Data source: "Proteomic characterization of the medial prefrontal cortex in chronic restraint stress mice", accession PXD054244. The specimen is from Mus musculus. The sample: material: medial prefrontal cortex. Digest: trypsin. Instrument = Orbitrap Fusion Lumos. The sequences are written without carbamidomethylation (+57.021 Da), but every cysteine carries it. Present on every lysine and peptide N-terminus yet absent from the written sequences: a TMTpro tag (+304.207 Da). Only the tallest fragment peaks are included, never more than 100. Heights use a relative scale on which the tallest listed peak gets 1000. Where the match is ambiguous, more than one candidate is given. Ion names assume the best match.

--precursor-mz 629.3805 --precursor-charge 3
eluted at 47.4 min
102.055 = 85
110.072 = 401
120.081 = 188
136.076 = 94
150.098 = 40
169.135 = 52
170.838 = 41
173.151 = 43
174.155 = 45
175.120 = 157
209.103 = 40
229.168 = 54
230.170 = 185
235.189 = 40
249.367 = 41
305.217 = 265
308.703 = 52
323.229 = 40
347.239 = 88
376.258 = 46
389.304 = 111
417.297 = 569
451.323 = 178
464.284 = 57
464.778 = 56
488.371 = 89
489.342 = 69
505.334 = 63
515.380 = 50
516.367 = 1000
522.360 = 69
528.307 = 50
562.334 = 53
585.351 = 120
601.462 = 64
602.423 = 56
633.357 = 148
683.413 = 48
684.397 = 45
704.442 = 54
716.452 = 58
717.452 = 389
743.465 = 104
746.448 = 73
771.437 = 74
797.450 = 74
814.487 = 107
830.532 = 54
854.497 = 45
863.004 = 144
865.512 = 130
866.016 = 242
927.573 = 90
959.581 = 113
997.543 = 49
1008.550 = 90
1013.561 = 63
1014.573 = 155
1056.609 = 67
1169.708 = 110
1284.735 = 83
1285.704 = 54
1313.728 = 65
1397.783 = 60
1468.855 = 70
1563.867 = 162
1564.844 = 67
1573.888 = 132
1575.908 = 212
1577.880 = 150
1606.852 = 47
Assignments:
- 717.452: b4
- 305.217: whole tag
- 175.120: y1
- 585.351: y11²⁺
- 1169.708: y11
- 102.055: imm. E
- 1284.735: y12
- 1468.855: y14
- 1056.609: y10
- 602.423: b3
- 830.532: b5
Putative IDs:
- LLADLGGTELLTPLR, probability 0.55
Precursor neutral mass: 1885.120 Da